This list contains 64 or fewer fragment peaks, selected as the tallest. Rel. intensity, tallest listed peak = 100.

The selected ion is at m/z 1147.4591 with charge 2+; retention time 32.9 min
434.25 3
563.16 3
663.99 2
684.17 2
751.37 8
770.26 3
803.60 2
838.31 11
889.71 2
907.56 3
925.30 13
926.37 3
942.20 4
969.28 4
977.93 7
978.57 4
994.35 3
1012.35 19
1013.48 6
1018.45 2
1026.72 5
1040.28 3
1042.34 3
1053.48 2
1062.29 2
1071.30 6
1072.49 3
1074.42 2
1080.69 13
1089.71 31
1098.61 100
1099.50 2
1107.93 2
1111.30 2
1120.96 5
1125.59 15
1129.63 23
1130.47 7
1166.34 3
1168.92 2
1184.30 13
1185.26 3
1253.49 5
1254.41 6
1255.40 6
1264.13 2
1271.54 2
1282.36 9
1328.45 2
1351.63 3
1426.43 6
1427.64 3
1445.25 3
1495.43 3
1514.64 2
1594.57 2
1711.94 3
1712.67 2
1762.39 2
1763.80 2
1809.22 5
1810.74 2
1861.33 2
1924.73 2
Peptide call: IQQDSES[+79.9663]GDELSSSSTEQMR
Confidence: likely, 70%
Alternatives: IQQDS[+79.9663]ESGDELSSSSTEQMR - long shot, 25%
Too few site-determining ions to place the modification firmly.
Protein match: Rho GTPase-activating protein 12 (Arhgap12, Q8C0D4) | Location: 207-226 | Observed mass: 2292.904 Da
Ion assignments for the leading candidate: 434.25 (y3) | 563.16 (y4) | 751.37 (y6) | 838.31 (y7) | 1012.35 (y9) | 1125.59 (y10) | 1426.43 (y13) | 1026.72 (y18²⁺) | 1040.28 (b9) | 1282.36 (b11) | 994.35 (y9-H2O) | 1495.43 (y14-H3PO4) | 977.93 (y18-H3PO4²⁺) | 684.17 (b6-NH3) | 770.26 (b7-H3PO4) | 942.20 (b9-H3PO4) | 1071.30 (b10-H3PO4) | 1184.30 (b11-H3PO4) | 1271.54 (b12-H3PO4) | 1762.39 (b17-H3PO4) | 925.30 (y8 or b8) | 1098.61 (p-H3PO4²⁺) | 1013.48 (y9 M+1) | 1072.49 (b10-H3PO4 M+1) | 1185.26 (b11-H3PO4 M+1)

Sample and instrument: The sample originates from Mus musculus. Conditions of this sample: run type: fraction series; material: testis; extract: phosphopeptides, SCX-IMAC enrichment; fraction: 4. Proteins were subjected to digestion with trypsin. Acquired on LTQ Orbitrap with CID. Low-resolution MS/MS; allow 0.5 m/z on fragment masses.